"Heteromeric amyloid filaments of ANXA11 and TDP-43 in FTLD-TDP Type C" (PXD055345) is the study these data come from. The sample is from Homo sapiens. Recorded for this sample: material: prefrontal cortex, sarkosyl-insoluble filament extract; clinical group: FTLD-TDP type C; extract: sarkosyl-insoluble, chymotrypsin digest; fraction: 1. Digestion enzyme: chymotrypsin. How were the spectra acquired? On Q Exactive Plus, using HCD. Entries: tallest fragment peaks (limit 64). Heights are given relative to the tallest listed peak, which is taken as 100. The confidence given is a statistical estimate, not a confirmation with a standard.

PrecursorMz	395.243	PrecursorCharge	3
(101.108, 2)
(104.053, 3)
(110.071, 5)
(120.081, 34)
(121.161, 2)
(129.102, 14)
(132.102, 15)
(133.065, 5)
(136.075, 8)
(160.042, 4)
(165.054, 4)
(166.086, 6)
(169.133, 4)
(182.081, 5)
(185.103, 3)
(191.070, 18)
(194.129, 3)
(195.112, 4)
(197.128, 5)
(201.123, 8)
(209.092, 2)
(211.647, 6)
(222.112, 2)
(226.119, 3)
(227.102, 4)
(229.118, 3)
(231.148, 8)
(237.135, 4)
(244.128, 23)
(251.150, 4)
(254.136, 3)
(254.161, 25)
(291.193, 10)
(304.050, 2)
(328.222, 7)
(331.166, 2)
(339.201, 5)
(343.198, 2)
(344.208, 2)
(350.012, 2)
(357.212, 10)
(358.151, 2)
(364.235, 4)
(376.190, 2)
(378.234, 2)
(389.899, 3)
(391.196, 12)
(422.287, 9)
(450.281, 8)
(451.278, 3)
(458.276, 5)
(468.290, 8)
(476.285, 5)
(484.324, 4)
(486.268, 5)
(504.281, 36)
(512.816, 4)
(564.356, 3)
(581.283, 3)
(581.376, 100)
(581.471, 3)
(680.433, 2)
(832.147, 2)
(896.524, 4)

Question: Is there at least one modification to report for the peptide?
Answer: No, nothing to report.

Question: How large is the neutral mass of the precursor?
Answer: Computed: 1182.707 Da. Method: (m/z − 1.00728) × 3.

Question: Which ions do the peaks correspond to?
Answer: [(132.10, "y(1)"), (328.22, "y(3)"), (484.32, "y(4)"), (581.38, "y(5)"), (291.19, "y(5)++"), (244.13, "b(2)"), (357.21, "b(3)"), (504.28, "b(4)"), (226.12, "b(2)-H2O"), (227.10, "b(2)-NH3"), (339.20, "b(3)-H2O"), (486.27, "b(4)-H2O"), (101.11, "a(1)"), (476.29, "a(4)"), (169.13, "int VP-CO"), (197.13, "int VP"), (201.12, "int DL-CO"), (229.12, "int DL"), (254.16, "int PR"), (450.28, "int VPRP"), (120.08, "imm(F)")]

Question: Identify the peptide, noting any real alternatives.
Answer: KDLFVPRPVL
Est. probability: 0.99